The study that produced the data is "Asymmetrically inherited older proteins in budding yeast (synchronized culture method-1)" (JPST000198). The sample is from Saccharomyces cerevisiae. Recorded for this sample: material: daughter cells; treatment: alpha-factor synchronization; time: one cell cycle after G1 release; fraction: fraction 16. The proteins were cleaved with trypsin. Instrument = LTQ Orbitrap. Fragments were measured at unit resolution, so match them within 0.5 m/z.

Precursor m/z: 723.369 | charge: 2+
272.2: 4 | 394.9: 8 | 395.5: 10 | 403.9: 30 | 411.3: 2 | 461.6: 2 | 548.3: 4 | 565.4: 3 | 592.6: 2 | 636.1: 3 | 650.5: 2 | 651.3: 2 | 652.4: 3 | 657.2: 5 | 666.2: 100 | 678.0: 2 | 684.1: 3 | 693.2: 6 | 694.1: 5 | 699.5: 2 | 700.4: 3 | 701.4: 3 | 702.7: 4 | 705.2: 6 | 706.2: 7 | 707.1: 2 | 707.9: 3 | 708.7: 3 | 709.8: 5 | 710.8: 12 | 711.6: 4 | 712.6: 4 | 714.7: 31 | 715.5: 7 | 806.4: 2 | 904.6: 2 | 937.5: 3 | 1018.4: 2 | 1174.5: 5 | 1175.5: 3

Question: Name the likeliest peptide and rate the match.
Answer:
1. DFYVDQIHRPR: 0.99

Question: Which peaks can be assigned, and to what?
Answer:
y10++: 666.2
prec-H2O++: 714.7
y6++: 403.9
y6-NH3++: 395.5
y6-H2O++: 394.9
b9: 1174.5
y2: 272.2
y4-NH3: 548.3
y4: 565.4
b9 isotope: 1175.5
y3-NH3: 411.3
y7-NH3: 904.6

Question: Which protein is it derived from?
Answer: Ceramide very long chain fatty acid hydroxylase SCS7 (SCS7, Q03529), residues 166 to 176.

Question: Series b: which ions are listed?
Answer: b9.